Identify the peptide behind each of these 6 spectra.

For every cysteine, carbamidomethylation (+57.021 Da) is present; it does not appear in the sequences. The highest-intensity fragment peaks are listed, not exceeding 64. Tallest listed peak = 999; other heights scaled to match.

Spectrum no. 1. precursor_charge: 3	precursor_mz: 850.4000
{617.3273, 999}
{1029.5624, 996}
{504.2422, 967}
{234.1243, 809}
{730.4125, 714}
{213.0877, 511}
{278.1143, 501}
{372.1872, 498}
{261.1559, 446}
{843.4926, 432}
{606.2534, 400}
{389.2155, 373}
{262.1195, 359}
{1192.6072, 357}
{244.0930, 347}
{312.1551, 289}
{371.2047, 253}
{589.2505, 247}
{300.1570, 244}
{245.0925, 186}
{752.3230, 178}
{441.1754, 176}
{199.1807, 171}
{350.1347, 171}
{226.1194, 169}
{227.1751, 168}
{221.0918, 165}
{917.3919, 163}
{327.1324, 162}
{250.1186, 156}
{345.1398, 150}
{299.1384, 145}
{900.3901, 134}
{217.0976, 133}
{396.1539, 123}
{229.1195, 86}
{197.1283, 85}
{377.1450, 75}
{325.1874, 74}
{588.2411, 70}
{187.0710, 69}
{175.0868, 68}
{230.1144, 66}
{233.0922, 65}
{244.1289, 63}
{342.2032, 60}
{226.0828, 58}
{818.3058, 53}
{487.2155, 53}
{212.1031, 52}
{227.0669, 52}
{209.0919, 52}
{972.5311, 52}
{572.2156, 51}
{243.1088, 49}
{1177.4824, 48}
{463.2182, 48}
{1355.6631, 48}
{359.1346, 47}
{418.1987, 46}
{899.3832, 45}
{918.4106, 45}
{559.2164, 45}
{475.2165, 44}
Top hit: NFDQTPDVYNYYGELLLDQNK [very high]
Molecular formula: C115H165N27O39; Share of listed intensity explained: 89%; Species: Sordaria macrospora
Matched peaks: 187.0710: int(GE); 199.1807: int(LL-CO); 212.1031: int(QT-H2O); 213.0877: int(PD); 221.0918: int(YG); 227.1751: int(LL); 229.1195: int(LD); 230.1144: int(QT); 234.1243: a2; 243.1088: int(QN); 244.0930: int(DQ); 244.1289: y2-NH3; 245.0925: b2-NH3; 250.1186: int(YN-CO); 261.1559: y2; 262.1195: b2; 278.1143: int(YN); 299.1384: int(YY-CO); 300.1570: y5-H2O²⁺; 312.1551: int(PDV); 327.1324: int(YY); 342.2032: int(LLD); 345.1398: int(DQT); 350.1347: int(YGE); 359.1346: b3-H2O; 371.2047: y3-H2O; 372.1872: y3-NH3; 377.1450: b3; 389.2155: y3; 441.1754: int(YNY); 463.2182: int(YGEL); 475.2165: int(PDVY); 487.2155: y4-NH3; 504.2422: y4; 588.2411: b5-H2O; 606.2534: b5; 617.3273: y5; 730.4125: y6; 752.3230: int(PDVYNY); 843.4926: y7; 899.3832: b8-H2O; 917.3919: b8; 972.5311: y8; 1029.5624: y9; 1177.4824: b10-NH3; 1192.6072: y10

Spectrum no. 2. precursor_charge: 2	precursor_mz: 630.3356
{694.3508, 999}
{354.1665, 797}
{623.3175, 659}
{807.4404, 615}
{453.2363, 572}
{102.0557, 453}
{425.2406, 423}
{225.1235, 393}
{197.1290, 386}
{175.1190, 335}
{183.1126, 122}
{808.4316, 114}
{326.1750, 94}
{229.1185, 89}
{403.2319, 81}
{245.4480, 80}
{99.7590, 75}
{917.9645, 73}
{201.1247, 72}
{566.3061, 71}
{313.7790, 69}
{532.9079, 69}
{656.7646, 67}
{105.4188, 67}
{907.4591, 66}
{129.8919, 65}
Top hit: (-17.03)-QLEVLAGYVER [very high]
Molecular formula: C57H90N14O18; Share of listed intensity explained: 87%; Species: Sordaria macrospora
Matched peaks: 102.0557: Imm-E; 175.1190: y1; 197.1290: a2; 201.1247: int(EV-CO); 225.1235: b2; 229.1185: int(EV); 326.1750: a3; 354.1665: b3; 403.2319: y3; 425.2406: a4; 453.2363: b4; 566.3061: y10-NH3²⁺; 623.3175: y5; 694.3508: y6; 807.4404: y7

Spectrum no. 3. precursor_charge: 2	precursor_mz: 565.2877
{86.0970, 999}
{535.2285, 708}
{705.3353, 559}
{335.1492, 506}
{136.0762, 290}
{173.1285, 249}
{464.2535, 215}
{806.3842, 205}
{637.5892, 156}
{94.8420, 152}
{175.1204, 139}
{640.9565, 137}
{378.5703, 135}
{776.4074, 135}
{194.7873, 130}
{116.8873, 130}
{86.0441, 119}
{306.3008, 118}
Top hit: (-17.03)-QIVTGLAECR [very high]
Molecular formula: C47H80N14O16S; Share of listed intensity explained: 66%; Species: Sordaria macrospora
Matched peaks: 86.0970: Imm-L/I; 175.1204: y1; 335.1492: y2; 464.2535: b5-H2O; 535.2285: y4; 705.3353: y6; 806.3842: y7

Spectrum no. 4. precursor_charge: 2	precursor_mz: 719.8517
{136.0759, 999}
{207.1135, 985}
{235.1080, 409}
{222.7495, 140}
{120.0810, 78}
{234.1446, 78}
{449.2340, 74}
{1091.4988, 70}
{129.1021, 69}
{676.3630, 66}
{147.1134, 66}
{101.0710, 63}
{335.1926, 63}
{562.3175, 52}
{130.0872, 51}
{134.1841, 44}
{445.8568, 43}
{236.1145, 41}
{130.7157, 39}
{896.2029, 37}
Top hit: AYLDNWNINTSK [very high]
Molecular formula: C64H95N17O21; Share of listed intensity explained: 86%; Species: Sordaria macrospora
Matched peaks: 129.1021: y1-H2O; 130.0872: y1-NH3; 136.0759: Imm-Y; 147.1134: y1; 207.1135: a2; 234.1446: y2; 235.1080: b2; 335.1926: y3; 449.2340: y4; 562.3175: y5; 676.3630: y6; 1091.4988: y9

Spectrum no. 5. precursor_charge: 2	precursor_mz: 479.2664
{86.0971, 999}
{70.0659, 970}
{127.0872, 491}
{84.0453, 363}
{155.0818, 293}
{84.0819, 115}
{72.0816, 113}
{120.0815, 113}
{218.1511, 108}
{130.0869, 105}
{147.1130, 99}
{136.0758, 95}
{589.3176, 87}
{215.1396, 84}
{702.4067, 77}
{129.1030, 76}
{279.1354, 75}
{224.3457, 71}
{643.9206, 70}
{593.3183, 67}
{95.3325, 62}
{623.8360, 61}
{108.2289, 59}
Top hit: GPTLEELAK [very high]
Molecular formula: C42H72N10O15; Share of listed intensity explained: 83%; Species: Sordaria macrospora
Matched peaks: 70.0659: Imm-P; 84.0453: Imm-E-H2O; 84.0819: Imm-K-NH3; 86.0971: Imm-L/I; 127.0872: a2; 129.1030: y1-H2O; 130.0869: y1-NH3; 147.1130: y1; 155.0818: b2; 215.1396: int(TL); 218.1511: y2; 589.3176: y5; 702.4067: y6

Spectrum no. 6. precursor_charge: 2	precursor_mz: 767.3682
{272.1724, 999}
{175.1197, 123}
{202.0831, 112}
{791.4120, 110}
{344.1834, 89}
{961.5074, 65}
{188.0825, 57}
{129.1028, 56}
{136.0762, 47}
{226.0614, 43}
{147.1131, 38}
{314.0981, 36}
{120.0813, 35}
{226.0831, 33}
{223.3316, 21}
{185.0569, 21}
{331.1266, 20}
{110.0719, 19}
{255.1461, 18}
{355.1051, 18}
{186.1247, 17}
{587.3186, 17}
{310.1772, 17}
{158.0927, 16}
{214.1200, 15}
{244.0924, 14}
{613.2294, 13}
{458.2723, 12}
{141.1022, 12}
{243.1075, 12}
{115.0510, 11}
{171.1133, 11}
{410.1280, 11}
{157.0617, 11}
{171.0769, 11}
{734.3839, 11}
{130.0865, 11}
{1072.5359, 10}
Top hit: SNENQGIGFLSDPR [very high]
Molecular formula: C64H100N20O24; Share of listed intensity explained: 76%; Species: Sordaria macrospora
Matched peaks: 120.0813: Imm-F; 158.0927: y1-NH3; 171.1133: int(GI); 175.1197: y1; 185.0569: b2-NH3; 202.0831: b2; 226.0831: int(NE-H2O); 243.1075: int(NQ); 244.0924: int(NE); 255.1461: y2-NH3; 272.1724: y2; 314.0981: b3-NH3; 331.1266: b3; 587.3186: y5; 613.2294: b6-NH3; 734.3839: y6; 791.4120: y7; 961.5074: y9; 1072.5359: y10-NH3

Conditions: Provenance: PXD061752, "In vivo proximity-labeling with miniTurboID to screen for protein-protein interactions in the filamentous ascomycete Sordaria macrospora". The sample analysed here came from Sordaria macrospora. Proximity labeling (BioID) with a smaller miniTurboID biotin ligase was tested in the filamentous fungus Sordaria macrospora, using the STRIPAK interactor SCI1 as bait. Strains expressing SCI1-TurboID, SCI1-miniTurboID (complementing a sci1 deletion) or free TurboID (control) were grown in three biological replicates, and biotinylated proteins were enriched and identified by label-free LC-MS. Digestion protease: trypsin. Spectrometer: Q Exactive HF. Note that fragments of known charge are reported as if singly charged.